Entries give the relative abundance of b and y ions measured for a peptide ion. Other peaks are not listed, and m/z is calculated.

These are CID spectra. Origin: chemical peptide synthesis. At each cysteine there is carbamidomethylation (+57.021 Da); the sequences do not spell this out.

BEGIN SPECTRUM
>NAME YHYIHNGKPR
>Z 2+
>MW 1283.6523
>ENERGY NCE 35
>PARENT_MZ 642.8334
Ion m/z & abundance & label \\
272.172 & 92 & y2 \\
286.169 & 6 & y5^2 \\
301.130 & 534 & b2 \\
354.699 & 36 & y6^2 \\
400.267 & 163 & y3 \\
443.204 & 7 & b7^2 \\
457.288 & 106 & y4 \\
464.193 & 533 & b3 \\
492.772 & 172 & y8^2 \\
507.251 & 2 & b8^2 \\
555.778 & 6 & b9^2 \\
561.302 & 365 & y9^2 \\
571.331 & 242 & y5 \\
577.277 & 150 & b4 \\
708.390 & 586 & y6 \\
714.336 & 111 & b5 \\
821.474 & 524 & y7 \\
828.379 & 63 & b6 \\
885.400 & 20 & b7 \\
984.537 & 999 & y8 \\
1013.495 & 142 & b8 \\
1110.548 & 9 & b9 \\
1121.596 & 3 & y9 \\
END SPECTRUM

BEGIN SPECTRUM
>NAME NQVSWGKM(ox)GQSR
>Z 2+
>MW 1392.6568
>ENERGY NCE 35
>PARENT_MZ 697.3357
Ion m/z & abundance & label \\
243.109 & 311 & b2 \\
262.151 & 52 & y2 \\
342.177 & 330 & b3 \\
361.684 & 3 & y6^2 \\
390.195 & 39 & y7^2 \\
390.210 & 39 & y3 \\
429.209 & 96 & b4 \\
447.231 & 217 & y4 \\
474.224 & 6 & b8^2 \\
483.235 & 83 & y8^2 \\
502.735 & 11 & b9^2 \\
526.751 & 157 & y9^2 \\
566.764 & 3 & b10^2 \\
576.285 & 556 & y10^2 \\
594.266 & 288 & y5 \\
610.280 & 40 & b11^2 \\
615.289 & 38 & b5 \\
640.314 & 120 & y11^2 \\
672.310 & 46 & b6 \\
722.361 & 112 & y6 \\
779.383 & 629 & y7 \\
800.405 & 48 & b7 \\
947.440 & 59 & b8 \\
965.462 & 409 & y8 \\
1004.462 & 22 & b9 \\
1052.494 & 999 & y9 \\
1132.520 & 27 & b10 \\
1151.563 & 325 & y10 \\
1219.552 & 24 & b11 \\
1279.621 & 1 & y11 \\
END SPECTRUM

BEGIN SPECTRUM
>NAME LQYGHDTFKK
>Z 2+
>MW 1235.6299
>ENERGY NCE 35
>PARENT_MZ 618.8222
Ion m/z & abundance & label \\
242.150 & 250 & b2 \\
275.208 & 44 & y2 \\
300.150 & 1 & b5^2 \\
388.208 & 51 & y6^2 \\
405.213 & 57 & b3 \\
408.188 & 1 & b7^2 \\
416.719 & 15 & y7^2 \\
422.276 & 33 & y3 \\
462.235 & 16 & b4 \\
481.722 & 9 & b8^2 \\
498.251 & 409 & y8^2 \\
523.324 & 264 & y4 \\
545.769 & 77 & b9^2 \\
562.280 & 70 & y9^2 \\
599.294 & 84 & b5 \\
638.351 & 105 & y5 \\
714.321 & 261 & b6 \\
775.410 & 130 & y6 \\
815.368 & 92 & b7 \\
832.431 & 437 & y7 \\
962.437 & 265 & b8 \\
995.495 & 999 & y8 \\
1090.532 & 342 & b9 \\
1123.553 & 5 & y9 \\
END SPECTRUM

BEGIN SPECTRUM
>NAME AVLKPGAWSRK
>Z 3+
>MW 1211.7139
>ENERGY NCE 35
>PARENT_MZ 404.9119
Ion m/z & abundance & label \\
147.113 & 3 & y1 \\
152.111 & 1 & y2^2 \\
171.113 & 64 & b2 \\
195.627 & 2 & y3^2 \\
206.650 & 2 & b4^2 \\
255.176 & 1 & b5^2 \\
284.197 & 5 & b3 \\
288.666 & 17 & y4^2 \\
303.214 & 3 & y2 \\
319.205 & 3 & b7^2 \\
324.185 & 6 & y5^2 \\
352.696 & 4 & y6^2 \\
390.246 & 26 & y3 \\
401.222 & 1 & y7^2 \\
412.245 & 2 & b8^2 \\
412.292 & 2 & b4 \\
465.269 & 70 & y8^2 \\
509.345 & 1 & b5 \\
521.811 & 999 & y9^2 \\
533.811 & 13 & b10^2 \\
566.366 & 4 & b6 \\
571.346 & 35 & y10^2 \\
576.325 & 16 & y4 \\
637.403 & 12 & b7 \\
647.362 & 3 & y5 \\
704.384 & 6 & y6 \\
801.437 & 62 & y7 \\
823.482 & 1 & b8 \\
910.515 & 1 & b9 \\
929.532 & 1 & y8 \\
END SPECTRUM

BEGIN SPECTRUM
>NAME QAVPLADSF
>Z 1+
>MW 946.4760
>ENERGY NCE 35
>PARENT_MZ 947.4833
Ion m/z & abundance & label \\
299.171 & 7 & b3 \\
368.145 & 3 & y3 \\
396.224 & 3 & b4 \\
439.182 & 10 & y4 \\
509.308 & 17 & b5 \\
552.266 & 10 & y5 \\
580.345 & 45 & b6 \\
649.319 & 999 & y6 \\
695.372 & 40 & b7 \\
748.388 & 101 & y7 \\
782.404 & 56 & b8 \\
819.425 & 2 & y8 \\
END SPECTRUM

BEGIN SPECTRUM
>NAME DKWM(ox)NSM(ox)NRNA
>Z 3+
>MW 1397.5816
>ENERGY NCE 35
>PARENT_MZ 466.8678
Ion m/z & abundance & label \\
204.098 & 19 & y2 \\
244.129 & 158 & b2 \\
289.126 & 43 & b4^2 \\
311.142 & 89 & y5^2 \\
346.147 & 85 & b5^2 \\
354.658 & 286 & y6^2 \\
360.199 & 95 & y3 \\
389.663 & 297 & b6^2 \\
411.680 & 140 & y7^2 \\
430.208 & 296 & b3 \\
474.242 & 390 & y4 \\
485.197 & 80 & y8^2 \\
520.202 & 51 & b8^2 \\
577.244 & 310 & b4 \\
578.237 & 575 & y9^2 \\
598.253 & 232 & b9^2 \\
621.277 & 353 & y5 \\
642.285 & 133 & y10^2 \\
655.274 & 999 & b10^2 \\
691.287 & 120 & b5 \\
708.309 & 62 & y6 \\
778.319 & 29 & b6 \\
822.352 & 39 & y7 \\
925.354 & 7 & b7 \\
END SPECTRUM

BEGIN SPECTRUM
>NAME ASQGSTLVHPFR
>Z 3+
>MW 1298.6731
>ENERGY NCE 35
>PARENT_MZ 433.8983
Ion m/z & abundance & label \\
159.076 & 339 & b2 \\
175.119 & 42 & y1 \\
210.124 & 14 & y3^2 \\
278.653 & 159 & y4^2 \\
287.135 & 165 & b3 \\
322.187 & 7 & y2 \\
328.187 & 204 & y5^2 \\
344.156 & 139 & b4 \\
384.729 & 265 & y6^2 \\
419.240 & 349 & y3 \\
435.253 & 12 & y7^2 \\
441.227 & 79 & b9^2 \\
478.769 & 400 & y8^2 \\
489.754 & 70 & b10^2 \\
532.236 & 17 & b6 \\
556.299 & 166 & y4 \\
563.288 & 999 & b11^2 \\
614.825 & 224 & y11^2 \\
645.320 & 14 & b7 \\
655.367 & 58 & y5 \\
744.389 & 13 & b8 \\
768.452 & 12 & y6 \\
869.499 & 3 & y7 \\
END SPECTRUM